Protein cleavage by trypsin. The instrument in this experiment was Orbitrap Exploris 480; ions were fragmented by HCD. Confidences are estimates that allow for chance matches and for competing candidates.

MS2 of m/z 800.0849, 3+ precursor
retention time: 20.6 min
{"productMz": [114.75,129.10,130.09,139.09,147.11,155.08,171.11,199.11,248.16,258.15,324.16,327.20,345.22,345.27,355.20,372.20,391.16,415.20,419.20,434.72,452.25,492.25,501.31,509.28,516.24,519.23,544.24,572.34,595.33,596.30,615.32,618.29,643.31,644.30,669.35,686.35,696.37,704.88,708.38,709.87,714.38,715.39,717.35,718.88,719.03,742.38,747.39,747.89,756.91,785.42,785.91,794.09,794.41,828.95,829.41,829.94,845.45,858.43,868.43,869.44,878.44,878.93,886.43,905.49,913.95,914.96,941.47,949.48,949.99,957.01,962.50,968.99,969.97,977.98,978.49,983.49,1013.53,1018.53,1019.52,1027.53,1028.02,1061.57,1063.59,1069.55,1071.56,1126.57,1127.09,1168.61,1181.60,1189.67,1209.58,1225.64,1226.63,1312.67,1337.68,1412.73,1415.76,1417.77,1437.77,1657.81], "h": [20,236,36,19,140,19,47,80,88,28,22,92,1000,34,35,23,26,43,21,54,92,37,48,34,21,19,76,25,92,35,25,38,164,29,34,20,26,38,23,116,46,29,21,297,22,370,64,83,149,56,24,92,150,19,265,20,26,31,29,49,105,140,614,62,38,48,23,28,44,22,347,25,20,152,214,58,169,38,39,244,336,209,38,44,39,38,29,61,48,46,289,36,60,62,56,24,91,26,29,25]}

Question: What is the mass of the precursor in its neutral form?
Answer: The expression (m/z − 1.00728) × 3 evaluates to 2397.233 Da.

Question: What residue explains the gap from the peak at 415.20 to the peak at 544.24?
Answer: Measured gap 129.04 versus residue mass 129.04: a match to glutamate (E).

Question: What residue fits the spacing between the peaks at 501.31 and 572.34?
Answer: The step is 71.03; alanine (A) has residue mass 71.04 and matches it.

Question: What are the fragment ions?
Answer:
y1 147.11
y2 248.16
y3 345.22
y5 501.31
y6 572.34
y9 905.49
y10 962.50
y11 1061.57
y12 1189.67
y12^2+ 595.33
y14 1415.76
y14^2+ 708.38
y15^2+ 756.91
y16^2+ 785.42
y17^2+ 828.95
b3 415.20
b4 544.24
b5 643.31
b6 742.38
b7 829.41
b8 886.43
b9 983.49
b9^2+ 492.25
b11 1209.58
b12 1337.68
b12^2+ 669.35
b13^2+ 718.88
b14^2+ 747.39
b16^2+ 878.44
b17^2+ 913.95
b18^2+ 949.48
b19^2+ 977.98
b20^2+ 1027.53
b22^2+ 1126.57
y1-H2O 129.10
y1-NH3 130.09
y3-H2O 327.20
y15-H2O^2+ 747.89
b8-H2O 868.43
b8-H2O^2+ 434.72
b13-H2O^2+ 709.87
b16-H2O^2+ 869.44
b19-H2O^2+ 968.99
b20-H2O^2+ 1018.53
a4 516.24
a6 714.38
a8 858.43
parent-H2O^3+ 794.09
parent-NH3^3+ 794.41
GP internal 155.08
PT-CO internal 171.11
PT internal 199.11
EK internal 258.15
PPE internal 324.16
PEK internal 355.20
GFDA internal 391.16
PPEK internal 452.25
b18^2+ isotope 949.99
b20^2+ isotope 1028.02

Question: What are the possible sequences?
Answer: REEEVVSGPPEKVGFDAAGVPTK - high, 99%

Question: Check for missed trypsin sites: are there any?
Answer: 2, on the C-terminal side of R1 and K12.

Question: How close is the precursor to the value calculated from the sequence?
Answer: Calculated m/z 800.0798 implies an error of +6.4 ppm.

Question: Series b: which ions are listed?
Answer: b3, b4, b5, b6, b7, b8, b9, b11, b12, b13, b14, b16, b17, b18, b19, b20 and b22.

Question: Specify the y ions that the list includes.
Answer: y1, y2, y3, y5, y6, y9, y10, y11, y12, y14, y15, y16 and y17.